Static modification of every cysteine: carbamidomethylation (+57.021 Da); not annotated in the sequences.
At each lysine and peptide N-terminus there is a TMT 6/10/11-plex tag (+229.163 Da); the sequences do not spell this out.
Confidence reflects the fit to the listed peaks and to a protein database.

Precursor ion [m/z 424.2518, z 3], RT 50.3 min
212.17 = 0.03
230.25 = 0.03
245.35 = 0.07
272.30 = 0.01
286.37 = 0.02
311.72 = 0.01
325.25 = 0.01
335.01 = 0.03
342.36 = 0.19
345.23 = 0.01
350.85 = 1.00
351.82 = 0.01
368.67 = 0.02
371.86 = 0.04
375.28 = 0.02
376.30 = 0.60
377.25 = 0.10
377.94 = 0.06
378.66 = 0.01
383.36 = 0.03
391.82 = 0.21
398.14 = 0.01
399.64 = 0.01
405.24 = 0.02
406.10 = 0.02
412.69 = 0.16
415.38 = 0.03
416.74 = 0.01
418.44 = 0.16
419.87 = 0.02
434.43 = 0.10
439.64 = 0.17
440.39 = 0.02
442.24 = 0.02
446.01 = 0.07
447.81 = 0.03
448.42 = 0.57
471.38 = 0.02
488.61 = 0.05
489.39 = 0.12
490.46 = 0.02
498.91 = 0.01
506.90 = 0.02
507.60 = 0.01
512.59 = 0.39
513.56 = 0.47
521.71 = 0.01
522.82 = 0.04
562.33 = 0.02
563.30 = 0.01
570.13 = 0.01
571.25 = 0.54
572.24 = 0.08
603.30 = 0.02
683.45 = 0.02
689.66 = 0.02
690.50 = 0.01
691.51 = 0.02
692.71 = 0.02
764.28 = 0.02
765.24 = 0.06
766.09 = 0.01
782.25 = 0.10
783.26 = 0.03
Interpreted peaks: {"376.30": "y1", "489.39": "y2", "245.35": "y2^2", "603.30": "y3", "350.85": "y4^2", "415.38": "y5^2", "571.25": "b3", "782.25": "b5", "391.82": "b5^2", "448.42": "b6^2", "471.38": "y2-H2O", "439.64": "b6-H2O^2 or b6-NH3^2", "418.44": "prec-H2O^3", "377.25": "y1 13C", "490.46": "y2 13C", "572.24": "b3 13C", "783.26": "b5 13C"}
Possible peptides:
1) DPEPNIK (prob. 99%)
Theoretical neutral mass: 1269.7334 Da
Precursor mass error: +0.1 ppm
Intensity explained: 63%
Bond coverage: 5 of 6
Measured neutral mass: 1269.734 Da
Order not shown by the fragments: D1-P2

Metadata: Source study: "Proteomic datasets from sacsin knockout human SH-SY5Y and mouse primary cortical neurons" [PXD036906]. Sample from Mus musculus. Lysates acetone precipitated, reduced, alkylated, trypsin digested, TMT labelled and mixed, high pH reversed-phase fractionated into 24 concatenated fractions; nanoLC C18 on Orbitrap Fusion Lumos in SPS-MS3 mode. Cleaved with trypsin. The fragmentation method was CID. Low-resolution MS/MS; allow 0.5 m/z on fragment masses.